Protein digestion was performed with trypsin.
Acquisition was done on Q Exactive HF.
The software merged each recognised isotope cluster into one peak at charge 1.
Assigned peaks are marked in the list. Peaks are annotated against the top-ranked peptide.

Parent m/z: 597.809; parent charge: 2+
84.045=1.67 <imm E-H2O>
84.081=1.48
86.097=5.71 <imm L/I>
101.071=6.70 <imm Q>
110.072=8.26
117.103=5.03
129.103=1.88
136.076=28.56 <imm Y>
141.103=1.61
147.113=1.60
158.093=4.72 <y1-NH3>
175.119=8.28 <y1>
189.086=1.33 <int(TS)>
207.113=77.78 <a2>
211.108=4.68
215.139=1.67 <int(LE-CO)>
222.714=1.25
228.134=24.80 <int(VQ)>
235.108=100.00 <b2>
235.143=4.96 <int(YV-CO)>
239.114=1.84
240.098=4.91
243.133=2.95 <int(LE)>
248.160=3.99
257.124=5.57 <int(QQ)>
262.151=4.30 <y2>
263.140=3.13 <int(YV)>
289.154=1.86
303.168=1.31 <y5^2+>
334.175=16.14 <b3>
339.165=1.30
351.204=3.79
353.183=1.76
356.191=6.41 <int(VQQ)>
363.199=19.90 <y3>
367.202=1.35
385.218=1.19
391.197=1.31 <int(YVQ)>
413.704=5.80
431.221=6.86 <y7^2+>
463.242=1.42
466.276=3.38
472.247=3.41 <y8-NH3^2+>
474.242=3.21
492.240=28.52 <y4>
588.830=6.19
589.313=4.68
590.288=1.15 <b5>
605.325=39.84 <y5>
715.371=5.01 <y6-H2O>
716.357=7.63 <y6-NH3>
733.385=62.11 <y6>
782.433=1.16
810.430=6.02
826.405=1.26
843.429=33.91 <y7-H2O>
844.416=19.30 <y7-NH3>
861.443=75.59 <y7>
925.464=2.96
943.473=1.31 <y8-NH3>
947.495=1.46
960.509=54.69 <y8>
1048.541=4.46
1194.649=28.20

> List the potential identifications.
AYVQQLETSR (prob. 99%)

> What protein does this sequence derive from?
Transcription factor TGA4 (TGA4, Q39162), residues 101 to 110; it is shared, with other genes numbering 4.